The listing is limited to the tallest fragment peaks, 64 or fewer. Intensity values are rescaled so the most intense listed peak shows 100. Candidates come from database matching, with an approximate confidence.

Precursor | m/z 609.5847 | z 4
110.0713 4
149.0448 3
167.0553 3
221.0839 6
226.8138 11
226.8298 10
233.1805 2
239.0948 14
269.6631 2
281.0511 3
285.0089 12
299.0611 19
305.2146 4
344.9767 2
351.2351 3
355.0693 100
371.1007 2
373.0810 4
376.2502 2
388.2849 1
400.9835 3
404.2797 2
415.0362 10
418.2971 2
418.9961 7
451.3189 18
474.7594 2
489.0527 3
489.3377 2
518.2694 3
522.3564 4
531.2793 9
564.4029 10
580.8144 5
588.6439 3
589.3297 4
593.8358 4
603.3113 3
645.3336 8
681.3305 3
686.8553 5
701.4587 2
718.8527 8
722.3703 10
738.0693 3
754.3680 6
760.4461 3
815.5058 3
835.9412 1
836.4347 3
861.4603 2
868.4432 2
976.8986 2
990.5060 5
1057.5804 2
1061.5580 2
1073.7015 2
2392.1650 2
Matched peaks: immonium H (110.0713), tag ion (305.2146), y3 2+ (351.2351), y1 (451.3189), b7 2+ (531.2793), y2 (564.4029), b8 2+ (580.8144), b9 2+ (645.3336), y3 (701.4587), b10 2+ (718.8527), b11 2+ (754.3680), y4 (815.5058), b7 (1061.5580)
Sequence: (+304.21)-RPVSSDDVEM(+15.99)AINHIK(+304.21)
Chance of being right: 65%
Close rivals: (+304.21)-RPVSSDDVEM(+15.99)ALNHIK(+304.21) (prob. 35%)
Precursor neutral mass: 2434.310 Da

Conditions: The peptides come from proteins digested with trypsin. Analysis was carried out on Orbitrap Fusion Lumos.